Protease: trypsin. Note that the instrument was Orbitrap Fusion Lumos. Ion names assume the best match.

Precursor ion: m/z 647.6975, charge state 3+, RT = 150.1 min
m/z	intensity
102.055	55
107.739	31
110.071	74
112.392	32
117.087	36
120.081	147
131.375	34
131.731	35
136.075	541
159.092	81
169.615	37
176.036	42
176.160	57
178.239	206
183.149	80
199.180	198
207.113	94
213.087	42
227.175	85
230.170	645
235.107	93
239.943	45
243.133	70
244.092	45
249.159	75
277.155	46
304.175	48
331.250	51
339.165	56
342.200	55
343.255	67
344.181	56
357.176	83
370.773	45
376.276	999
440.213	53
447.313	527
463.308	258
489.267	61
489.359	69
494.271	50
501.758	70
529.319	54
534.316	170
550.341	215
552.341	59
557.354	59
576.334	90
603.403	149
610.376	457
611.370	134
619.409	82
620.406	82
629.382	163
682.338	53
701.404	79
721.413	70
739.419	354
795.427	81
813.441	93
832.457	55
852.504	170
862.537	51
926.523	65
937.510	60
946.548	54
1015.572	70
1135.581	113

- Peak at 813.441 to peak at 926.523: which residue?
  That is a gap of 113.082, so it matches leucine or isoleucine (L/I) (residue mass 113.084).

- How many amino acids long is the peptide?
  14 residues long.

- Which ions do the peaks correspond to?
  376.276	y1 +K(+229.16)
447.313	y2 +A
610.376	y3 +Y
739.419	y4 +E
852.504	y5 +L
1015.572	y6 +Y
227.175	b2 +LL
813.441	b7
926.523	b8 +L
721.413	y4-18
552.341	b5-18
795.427	b7-18
199.180	a2
207.113	YA-28 internal
235.107	YA internal
243.133	LE internal
244.092	DQ internal
249.159	LY-28 internal
277.155	LY internal
344.181	LET internal
357.176	IDQ internal
102.055	immonium E
136.075	immonium Y
230.170	whole tag

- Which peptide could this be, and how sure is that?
  LLETIDQLYLEYAK(+229.16) (99%)

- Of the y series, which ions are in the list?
  y1, y2, y3, y4, y5 and y6.

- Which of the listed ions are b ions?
  b2, b7 and b8.

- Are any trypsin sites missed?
  Zero missed sites.